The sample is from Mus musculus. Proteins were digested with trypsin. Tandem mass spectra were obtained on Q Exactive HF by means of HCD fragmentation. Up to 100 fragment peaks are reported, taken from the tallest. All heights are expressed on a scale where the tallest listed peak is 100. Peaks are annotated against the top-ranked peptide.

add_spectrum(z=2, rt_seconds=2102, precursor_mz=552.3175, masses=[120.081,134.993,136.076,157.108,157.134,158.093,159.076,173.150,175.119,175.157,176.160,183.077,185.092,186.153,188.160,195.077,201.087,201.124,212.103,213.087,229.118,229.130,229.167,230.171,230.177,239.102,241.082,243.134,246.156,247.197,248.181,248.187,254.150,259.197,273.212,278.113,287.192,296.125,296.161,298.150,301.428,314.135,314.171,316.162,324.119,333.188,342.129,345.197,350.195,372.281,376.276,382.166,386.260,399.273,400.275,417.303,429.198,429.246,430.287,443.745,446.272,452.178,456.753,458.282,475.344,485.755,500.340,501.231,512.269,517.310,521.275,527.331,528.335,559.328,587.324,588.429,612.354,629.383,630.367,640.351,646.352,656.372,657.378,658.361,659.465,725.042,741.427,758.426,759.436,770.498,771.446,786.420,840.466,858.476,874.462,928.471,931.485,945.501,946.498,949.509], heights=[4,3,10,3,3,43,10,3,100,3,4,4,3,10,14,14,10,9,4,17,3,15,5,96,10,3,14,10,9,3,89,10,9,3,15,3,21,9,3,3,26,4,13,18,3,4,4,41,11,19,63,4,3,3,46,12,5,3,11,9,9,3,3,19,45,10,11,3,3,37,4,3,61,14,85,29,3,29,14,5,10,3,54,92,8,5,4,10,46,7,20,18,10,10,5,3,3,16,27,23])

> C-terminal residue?
Arginine, symbol R.

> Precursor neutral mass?
Computed: 1102.620 Da. Method: (m/z − 1.00728) × 2.

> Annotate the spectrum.
y1-H2O+ (157.108); y1-NH3+ (158.093); y1+ (175.119); y2-NH3+ (229.130); intact tag (230.171); y2+ (246.156); int LEA-H2O (296.161); int LEA (314.171); y3-NH3+ (316.162); y3+ (333.188); b1+ (345.197); y4-NH3+ (429.246); a2+ (430.287); y4+ (446.272); b2+ (458.282); y5+ (517.310); a3+ (559.328); b3+ (587.324); a4+ (630.367); b4-H2O+ (640.351); y6+ (646.352); b4+ (658.361); y7-H2O+ (741.427); y7+ (759.436); b5+ (771.446); b6-H2O+ (840.466); b6+ (858.476)

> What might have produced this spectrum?
[+229.1629]-DLEAISAR
Estimated probability: 99%

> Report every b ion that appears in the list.
b1, b2, b3, b4, b5 and b6.

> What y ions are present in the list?
y1, y2, y3, y4, y5, y6 and y7.

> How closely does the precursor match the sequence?
The theoretical m/z is 552.3165, which gives an error of +1.7 ppm.

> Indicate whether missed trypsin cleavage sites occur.
There are none.